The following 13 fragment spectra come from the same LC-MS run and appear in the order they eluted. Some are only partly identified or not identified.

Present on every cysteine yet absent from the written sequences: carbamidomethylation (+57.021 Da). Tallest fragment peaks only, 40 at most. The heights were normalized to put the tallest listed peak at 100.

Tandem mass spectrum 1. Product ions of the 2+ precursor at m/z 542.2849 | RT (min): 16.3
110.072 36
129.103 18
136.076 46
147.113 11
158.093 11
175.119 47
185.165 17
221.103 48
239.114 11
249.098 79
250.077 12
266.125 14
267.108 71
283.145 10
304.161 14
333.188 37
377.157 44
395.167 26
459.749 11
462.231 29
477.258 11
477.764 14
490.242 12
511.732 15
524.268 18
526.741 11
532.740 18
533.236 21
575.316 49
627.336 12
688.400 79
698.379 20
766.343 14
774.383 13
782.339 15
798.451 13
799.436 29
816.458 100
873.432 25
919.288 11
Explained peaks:
y1	175.12
y3	333.19
y4	462.23
y5	575.32
y6	688.40
y7	816.46
y8++	477.26
b2	267.11
b3	395.17
y1-NH3	158.09
y7-H2O	798.45
y7-NH3	799.44
b2-H2O	249.10
b3-H2O	377.16
b4-H2O	490.24
a2	239.11
int. HQ	266.13
imm H	110.07
y8++ isotope	477.76
Candidate: EHQLLEGTR with an M+1 precursor (near certain, 99%)
Elemental formula: C45H75N15O16 | From protein: Rqc2 homolog RqcH (rqcH, Q2RK36) | Observed mass: 1082.555 Da (M+1 peak) | Order taken from the database: G7-T8

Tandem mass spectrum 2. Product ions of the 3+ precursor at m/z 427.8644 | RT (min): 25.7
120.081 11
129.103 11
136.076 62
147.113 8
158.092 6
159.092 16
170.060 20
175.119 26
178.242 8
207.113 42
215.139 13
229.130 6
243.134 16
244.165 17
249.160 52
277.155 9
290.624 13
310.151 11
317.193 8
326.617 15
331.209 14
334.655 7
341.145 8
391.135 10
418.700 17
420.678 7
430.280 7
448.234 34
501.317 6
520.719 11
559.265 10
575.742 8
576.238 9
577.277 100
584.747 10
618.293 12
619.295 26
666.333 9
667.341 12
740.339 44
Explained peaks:
y1	175.12
y3	331.21
y4	430.28
y5	501.32
y8++	420.68
y10++	520.72
y11++	584.75
y1-NH3	158.09
y11-H2O++	575.74
y11-NH3++	576.24
Candidate: IQAEGDEAVGVR + a calcium ion in place of two protons (+37.947 Da) (site open) (toss-up, 40%); or something unlisted (toss-up, 60%)
Observed mass: 1280.571 Da

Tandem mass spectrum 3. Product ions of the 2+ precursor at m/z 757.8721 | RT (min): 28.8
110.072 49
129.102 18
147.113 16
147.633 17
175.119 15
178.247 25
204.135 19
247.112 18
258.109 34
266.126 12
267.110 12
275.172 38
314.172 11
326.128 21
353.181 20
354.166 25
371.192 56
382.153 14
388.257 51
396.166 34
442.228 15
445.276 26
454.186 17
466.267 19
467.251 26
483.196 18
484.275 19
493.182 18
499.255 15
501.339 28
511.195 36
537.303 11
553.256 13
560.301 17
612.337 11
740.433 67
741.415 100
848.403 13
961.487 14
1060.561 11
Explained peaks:
y1	147.11
y8	848.40
y9	961.49
y10	1060.56
b3	326.13
b4	454.19
b5	553.26
y1-H2O	129.10
imm H	110.07
Candidate: MGHQVIAIDSDEAK with an M+1 precursor (very likely, 90%)
Elemental formula: C63H104N18O23S | Observed mass: 1513.730 Da (M+1 peak) | Order taken from the database: M1-H3, A7-A13

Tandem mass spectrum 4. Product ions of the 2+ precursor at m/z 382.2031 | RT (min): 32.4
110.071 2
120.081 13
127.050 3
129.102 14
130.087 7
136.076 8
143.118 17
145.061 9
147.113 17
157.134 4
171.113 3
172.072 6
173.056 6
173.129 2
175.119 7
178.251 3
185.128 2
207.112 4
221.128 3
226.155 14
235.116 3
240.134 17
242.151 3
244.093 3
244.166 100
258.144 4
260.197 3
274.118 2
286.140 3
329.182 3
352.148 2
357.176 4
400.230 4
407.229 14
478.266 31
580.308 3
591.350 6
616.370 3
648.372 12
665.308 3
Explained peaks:
y1	147.11
y2	244.17
y3	407.23
y4	478.27
y5	591.35
y6	648.37
b2	173.06
b3	286.14
b4	357.18
y1-H2O	129.10
y1-NH3	130.09
y2-H2O	226.16
a2	145.06
a3	258.14
a4	329.18
int. GI-CO	143.12
int. IA-CO	157.13
int. GI	171.11
int. IA	185.13
int. GIA	242.15
imm Y	136.08
Candidate: N(deam)GIAYPK (near certain, 99%)
Elemental formula: C35H54N8O11 | Observed mass: 762.392 Da | Order taken from the database: none

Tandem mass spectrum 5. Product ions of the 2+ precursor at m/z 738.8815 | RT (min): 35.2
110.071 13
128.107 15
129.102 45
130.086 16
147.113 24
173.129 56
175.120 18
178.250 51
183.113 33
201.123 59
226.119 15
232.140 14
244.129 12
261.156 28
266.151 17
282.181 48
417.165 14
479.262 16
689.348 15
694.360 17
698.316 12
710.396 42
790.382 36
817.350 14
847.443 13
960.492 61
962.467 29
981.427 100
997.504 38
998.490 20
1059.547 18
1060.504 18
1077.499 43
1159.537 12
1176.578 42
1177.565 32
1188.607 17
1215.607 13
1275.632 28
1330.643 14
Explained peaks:
y1	147.11
y2	261.16
y4	479.26
y7	847.44
y8	962.47
y9	1077.50
y10	1176.58
y11	1275.63
b2	201.12
b9	997.50
b11	1215.61
y1-H2O	129.10
y1-NH3	130.09
y2-NH3	244.13
y10-NH3	1159.54
b2-H2O	183.11
b3-H2O	282.18
a2	173.13
Candidate: VTVVDDRPDFANK with an M+1 precursor (near certain, 99%)
Elemental formula: C64H102N18O22 | Observed mass: 1475.748 Da (M+1 peak) | Order taken from the database: V1-T2, R7-D9, F10-A11

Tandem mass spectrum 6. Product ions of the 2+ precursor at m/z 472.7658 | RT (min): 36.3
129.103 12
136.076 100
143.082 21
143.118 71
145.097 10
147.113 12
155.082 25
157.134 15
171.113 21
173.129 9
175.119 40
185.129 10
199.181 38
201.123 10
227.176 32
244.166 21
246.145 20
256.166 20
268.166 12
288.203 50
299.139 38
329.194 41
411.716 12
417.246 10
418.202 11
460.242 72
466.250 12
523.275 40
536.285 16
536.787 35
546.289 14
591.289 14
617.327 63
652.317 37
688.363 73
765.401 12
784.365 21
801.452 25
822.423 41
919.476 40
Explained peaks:
y1	175.12
y3	417.25
y4	546.29
y5	617.33
y6	688.36
y7	801.45
b2	143.08
b3	256.17
Candidate: AALAAELER with an M+1 precursor (near certain, 99%)
Elemental formula: C40H70N12O14 | Observed mass: 943.517 Da (M+1 peak) | Order taken from the database: L7-E8

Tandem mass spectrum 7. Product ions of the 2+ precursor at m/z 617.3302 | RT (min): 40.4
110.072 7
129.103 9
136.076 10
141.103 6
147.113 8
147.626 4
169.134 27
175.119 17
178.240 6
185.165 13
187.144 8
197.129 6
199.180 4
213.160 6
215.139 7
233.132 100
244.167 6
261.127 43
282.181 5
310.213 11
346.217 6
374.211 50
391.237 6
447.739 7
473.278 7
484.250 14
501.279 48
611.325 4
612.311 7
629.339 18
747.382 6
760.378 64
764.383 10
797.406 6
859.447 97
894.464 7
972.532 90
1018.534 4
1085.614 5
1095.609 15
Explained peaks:
y1	175.12
y5	501.28
y6	629.34
y7	760.38
y8	859.45
y9	972.53
y10	1085.61
b2	261.13
b3	374.21
b4	473.28
y5-NH3	484.25
y6-H2O	611.33
y6-NH3	612.31
b2-CH4SO	197.13
b3-CH4SO	310.21
a2	233.13
a3	346.22
int. IV-CO	185.17
int. IV	213.16
Candidate: M(ox)IIVMQPGATR with an M+1 precursor (near certain, 99%)
Elemental formula: C52H93N15O15S2 | Observed mass: 1232.646 Da (M+1 peak) | Order taken from the database: P7-T10

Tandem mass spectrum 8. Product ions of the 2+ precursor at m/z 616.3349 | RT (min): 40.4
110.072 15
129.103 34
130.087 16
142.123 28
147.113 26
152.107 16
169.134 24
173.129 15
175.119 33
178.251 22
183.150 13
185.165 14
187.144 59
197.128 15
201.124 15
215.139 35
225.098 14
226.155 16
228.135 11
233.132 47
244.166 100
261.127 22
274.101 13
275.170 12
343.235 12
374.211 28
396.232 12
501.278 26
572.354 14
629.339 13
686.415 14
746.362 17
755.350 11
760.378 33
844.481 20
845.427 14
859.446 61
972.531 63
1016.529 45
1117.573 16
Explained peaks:
y1	147.11
y2	244.17
y3	343.24
y6	686.42
y8	844.48
y10	1016.53
y11	1117.57
b2	215.14
y1-H2O	129.10
y1-NH3	130.09
y2-H2O	226.16
b2-H2O	197.13
a2	187.14
Candidate: LTGDGTTIEVPK with an M+1 precursor (near certain, 99%)
Elemental formula: C53H91N13O20 | Observed mass: 1230.655 Da (M+1 peak) | Order taken from the database: G3-D4, G5-T6, T7-E9

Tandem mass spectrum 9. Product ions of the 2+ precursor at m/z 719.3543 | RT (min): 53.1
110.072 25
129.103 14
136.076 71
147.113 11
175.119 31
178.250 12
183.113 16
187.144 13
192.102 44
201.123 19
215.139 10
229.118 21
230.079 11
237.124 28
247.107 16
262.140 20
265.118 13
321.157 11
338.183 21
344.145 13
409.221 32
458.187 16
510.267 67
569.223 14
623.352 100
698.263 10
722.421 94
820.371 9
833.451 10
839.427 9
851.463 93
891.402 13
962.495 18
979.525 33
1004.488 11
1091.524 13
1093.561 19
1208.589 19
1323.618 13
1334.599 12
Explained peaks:
y1	175.12
y2	338.18
y3	409.22
y4	510.27
y5	623.35
y6	722.42
y7	851.46
y8	979.53
y9	1093.56
y10	1208.59
y11	1323.62
b2	229.12
b3	344.15
b4	458.19
y2-NH3	321.16
y7-H2O	833.45
y8-NH3	962.50
b5-NH3	569.22
b6-NH3	698.26
a2	201.12
int. LT-CO	187.14
int. LT	215.14
int. DN	230.08
imm Y	136.08
Candidate: LDDNQEVLTAYR with an M+1 precursor (near certain, 99%)
Elemental formula: C61H97N17O23 | Observed mass: 1436.694 Da (M+1 peak) | Order taken from the database: none

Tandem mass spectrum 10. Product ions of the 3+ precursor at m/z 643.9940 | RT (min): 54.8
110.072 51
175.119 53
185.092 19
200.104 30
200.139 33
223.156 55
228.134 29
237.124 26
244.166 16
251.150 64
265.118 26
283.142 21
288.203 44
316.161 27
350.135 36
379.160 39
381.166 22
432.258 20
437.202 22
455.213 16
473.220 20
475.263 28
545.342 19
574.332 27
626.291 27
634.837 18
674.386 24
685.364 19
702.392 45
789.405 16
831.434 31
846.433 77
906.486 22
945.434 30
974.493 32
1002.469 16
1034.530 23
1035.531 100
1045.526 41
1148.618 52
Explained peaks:
y1	175.12
y4	432.26
y5	545.34
y6	674.39
y7	789.41
y8	846.43
y9	974.49
y10	1045.53
b2	200.10
b3-H2O	283.14
Candidate: AQTALDGVQAQGDELTGVR with an M+1 precursor (near certain, 98%)
Elemental formula: C79H133N25O31 | From protein: Chaperonin GroEL 2 (groEL2, Q2RGL8) | Observed mass: 1928.960 Da (M+1 peak) | Order taken from the database: A1-Q2, T3-Q9, T16-V18

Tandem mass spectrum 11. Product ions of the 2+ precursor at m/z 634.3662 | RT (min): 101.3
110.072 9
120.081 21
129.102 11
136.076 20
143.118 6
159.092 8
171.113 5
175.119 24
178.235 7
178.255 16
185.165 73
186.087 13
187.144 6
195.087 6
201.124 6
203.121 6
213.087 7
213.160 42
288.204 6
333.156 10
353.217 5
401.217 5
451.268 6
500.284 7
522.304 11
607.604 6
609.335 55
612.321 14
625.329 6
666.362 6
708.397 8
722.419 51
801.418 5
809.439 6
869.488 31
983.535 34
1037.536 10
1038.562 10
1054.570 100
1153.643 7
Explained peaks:
y1	175.12
y2	288.20
y3	451.27
y4	522.30
y5	609.34
y6	722.42
y7	869.49
y8	983.54
y9	1054.57
y10	1153.64
b2	213.16
y9-NH3	1037.54
a2	185.17
int. VA-CO	143.12
int. VA	171.11
int. AN	186.09
int. LS	201.12
int. ANF	333.16
imm F	120.08
imm Y	136.08
Candidate: LVANFLSAYLR with an M+1 precursor (near certain, 99%)
Elemental formula: C60H95N15O15 | Observed mass: 1266.718 Da (M+1 peak) | Order taken from the database: none

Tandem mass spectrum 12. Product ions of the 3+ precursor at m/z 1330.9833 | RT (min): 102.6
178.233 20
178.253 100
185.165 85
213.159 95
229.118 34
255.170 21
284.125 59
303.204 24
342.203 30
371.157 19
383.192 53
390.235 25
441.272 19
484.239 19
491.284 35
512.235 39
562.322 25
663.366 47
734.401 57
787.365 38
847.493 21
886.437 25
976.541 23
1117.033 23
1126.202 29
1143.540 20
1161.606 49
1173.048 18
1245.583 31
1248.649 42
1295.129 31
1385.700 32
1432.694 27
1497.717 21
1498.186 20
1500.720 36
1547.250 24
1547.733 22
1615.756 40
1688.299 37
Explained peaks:
y3	303.20
y4	390.24
y5	491.28
y6	562.32
y7	663.37
y8	734.40
y9	847.49
y10	976.54
y12	1161.61
y13	1248.65
y14	1385.70
y15	1500.72
y16	1615.76
y22++	1117.03
y24++	1245.58
y25++	1295.13
y27++	1432.69
y32++	1688.30
b2	213.16
b4	441.27
a2	185.17
int. LD	229.12
int. PGE	284.13
int. LLD	342.20
int. SPGE	371.16
int. PGEV	383.19
int. PGEVE	512.24
Candidate: VLLDSSPGEVEFQVEQGGYQLVDDHSGQEIATATSGVK with an M+1 precursor (near certain, 99%)
Elemental formula: C172H269N45O64 | From protein: Sporulation protein and related proteins-like protein (Moth_1696, Q2RHU1) | Observed mass: 3989.928 Da (M+1 peak) | Order taken from the database: V1-L2, L3-D4, P7-E11, F12-Q13, E15-Q16, G17-V22, G27-Q28, G36-K38

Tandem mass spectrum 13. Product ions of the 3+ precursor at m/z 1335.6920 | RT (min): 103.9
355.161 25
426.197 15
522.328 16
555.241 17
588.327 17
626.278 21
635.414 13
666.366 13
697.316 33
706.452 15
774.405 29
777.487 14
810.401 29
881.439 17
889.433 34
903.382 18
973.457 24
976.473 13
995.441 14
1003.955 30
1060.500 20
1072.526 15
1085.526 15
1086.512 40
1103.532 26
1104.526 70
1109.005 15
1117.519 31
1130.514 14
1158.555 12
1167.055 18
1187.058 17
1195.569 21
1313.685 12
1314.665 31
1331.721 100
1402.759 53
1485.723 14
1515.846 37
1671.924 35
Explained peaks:
y4	522.33
y5	635.41
y6	706.45
y7	777.49
y12	1331.72
y12++	666.37
y13	1402.76
y14	1515.85
y16	1671.92
b5	588.33
b6	774.41
b7	889.43
b8	976.47
b9	1104.53
b11	1314.67
b13	1485.72
b17++	1003.96
b18++	1060.50
b19++	1117.52
b20++	1167.06
b21++	1195.57
b9-H2O	1086.51
b17-NH3++	995.44
b19-NH3++	1109.01
b21-NH3++	1187.06
int. PEQ	355.16
int. APEQ	426.20
int. PEQAE	555.24
int. PEQAEA	626.28
Candidate: LVHTHWN(deam)SQPLGNYDQDLNVGVIAPEQAEAALYVLK with an M+1 precursor (very likely, 85%); or something unlisted (long shot, 15%)
Elemental formula: C181H275N47O56 | From protein: Xylose isomerase (Moth_2026, Q2RGW7) | Observed mass: 4004.054 Da (M+1 peak) | Order taken from the database: L1-H5, P10-L11, G12-N13, Y14-D17, P25-E29, Y33-K36

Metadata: Derived from Moorella thermoacetica ATCC 39073. The sample: strain: ATCC 39073. Digestion protease: trypsin. Mass spectrometer: Orbitrap Fusion Lumos. Fragmentation method: HCD.